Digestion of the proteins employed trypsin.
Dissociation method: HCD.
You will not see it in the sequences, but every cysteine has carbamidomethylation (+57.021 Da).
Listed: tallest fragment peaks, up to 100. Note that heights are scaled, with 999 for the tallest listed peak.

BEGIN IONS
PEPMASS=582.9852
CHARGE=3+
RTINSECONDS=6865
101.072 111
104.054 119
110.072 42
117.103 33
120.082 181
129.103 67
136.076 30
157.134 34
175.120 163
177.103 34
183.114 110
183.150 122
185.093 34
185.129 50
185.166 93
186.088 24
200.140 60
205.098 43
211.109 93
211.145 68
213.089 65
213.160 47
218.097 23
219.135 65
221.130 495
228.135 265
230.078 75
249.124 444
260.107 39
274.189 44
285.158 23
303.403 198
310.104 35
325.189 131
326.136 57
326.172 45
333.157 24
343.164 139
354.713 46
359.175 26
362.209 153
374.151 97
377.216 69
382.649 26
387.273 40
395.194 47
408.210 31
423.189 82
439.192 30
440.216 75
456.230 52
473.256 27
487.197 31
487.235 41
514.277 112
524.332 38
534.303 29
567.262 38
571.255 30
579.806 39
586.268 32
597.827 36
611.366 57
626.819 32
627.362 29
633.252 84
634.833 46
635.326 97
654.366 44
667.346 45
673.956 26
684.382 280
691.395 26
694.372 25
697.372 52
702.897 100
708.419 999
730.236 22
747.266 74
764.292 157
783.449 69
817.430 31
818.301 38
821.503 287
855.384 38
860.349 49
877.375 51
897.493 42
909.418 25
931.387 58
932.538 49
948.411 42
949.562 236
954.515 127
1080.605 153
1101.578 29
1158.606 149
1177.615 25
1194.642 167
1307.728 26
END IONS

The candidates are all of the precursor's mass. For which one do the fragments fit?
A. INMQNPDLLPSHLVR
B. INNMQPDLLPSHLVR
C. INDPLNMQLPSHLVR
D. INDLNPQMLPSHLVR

Pick C, INDPLNMQLPSHLVR.

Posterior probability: 0.99
Annotated peaks:
- y1, 175.120
- y2, 274.189
- y3, 387.273
- y4, 524.332
- y5, 611.366
- y6, 708.419
- y6(2+), 354.713
- y7, 821.503
- y8, 949.562
- y9, 1080.605
- y10, 1194.642
- y10(2+), 597.827
- y11, 1307.728
- y11(2+), 654.366
- y12(2+), 702.897
- y14(2+), 817.430
- b2, 228.135
- b3, 343.164
- b4, 440.216
- b6, 667.346
- y6-NH3, 691.395
- y8-NH3, 932.538
- y10-NH3, 1177.615
- b2-NH3, 211.109
- b3-NH3, 326.136
- b4-NH3, 423.189
- b8-NH3, 909.418
- a2, 200.140
- int. PL-CO, 183.150
- int. PS, 185.093
- int. LV-CO, 185.166
- int. PL, 211.145
- int. DP, 213.089
- int. LV, 213.160
- int. ND, 230.078
- int. MQ, 260.107
- int. PLN, 325.189
- int. DPL, 326.172
- int. LNM, 359.175
- int. NMQ, 374.151
- int. PLNM, 456.230
- int. LNMQ, 487.235
- int. PSHLV, 534.303
- int. PLNMQL, 697.372
- imm. Q, 101.072
- imm. M, 104.054
- imm. H, 110.072